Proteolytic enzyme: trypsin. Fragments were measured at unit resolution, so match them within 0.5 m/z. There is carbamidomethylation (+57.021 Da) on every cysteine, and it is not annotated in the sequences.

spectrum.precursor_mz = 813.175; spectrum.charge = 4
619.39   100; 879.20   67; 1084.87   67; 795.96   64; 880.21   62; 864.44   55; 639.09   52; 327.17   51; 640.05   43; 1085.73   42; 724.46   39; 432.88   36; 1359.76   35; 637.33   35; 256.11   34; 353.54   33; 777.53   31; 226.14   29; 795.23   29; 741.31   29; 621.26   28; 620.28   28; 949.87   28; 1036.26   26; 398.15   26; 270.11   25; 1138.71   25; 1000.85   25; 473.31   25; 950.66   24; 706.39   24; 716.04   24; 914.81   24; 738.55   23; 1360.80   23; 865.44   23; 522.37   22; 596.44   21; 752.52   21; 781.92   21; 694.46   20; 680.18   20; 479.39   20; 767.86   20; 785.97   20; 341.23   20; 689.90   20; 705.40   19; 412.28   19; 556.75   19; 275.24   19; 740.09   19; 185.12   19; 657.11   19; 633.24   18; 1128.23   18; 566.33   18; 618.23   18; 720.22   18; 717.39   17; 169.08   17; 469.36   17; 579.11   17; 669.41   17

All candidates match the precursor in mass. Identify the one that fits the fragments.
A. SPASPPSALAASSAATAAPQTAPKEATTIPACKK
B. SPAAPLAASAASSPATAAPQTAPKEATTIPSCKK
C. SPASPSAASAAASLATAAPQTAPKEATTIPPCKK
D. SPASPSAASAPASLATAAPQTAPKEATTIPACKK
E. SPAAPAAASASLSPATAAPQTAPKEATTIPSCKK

Answer: E
The number of matched b and y ions is 9 for A, 18 for B, 7 for C, 9 for D and 22 for E.

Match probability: 98%
Peaks accounted for: y2 at 275.24 | y4 at 522.37 | y5 at 619.39 | y12 at 1359.76 | y13^2 at 716.04 | y16^2 at 879.20 | y17^2 at 914.81 | y18^2 at 949.87 | y19^2 at 1000.85 | y20^2 at 1036.26 | y21^2 at 1084.87 | y22^2 at 1128.23 | y22^3 at 752.52 | b2 at 185.12 | b3 at 256.11 | b4 at 327.17 | b7 at 566.33 | b8 at 637.33 | b9 at 724.46 | b19^2 at 795.96 | b9-18 at 706.39 | b11-18 at 864.44 | b18-18^2 at 738.55 | y5 isotope at 620.28 | b11-18 isotope at 865.44 | y12 isotope at 1360.80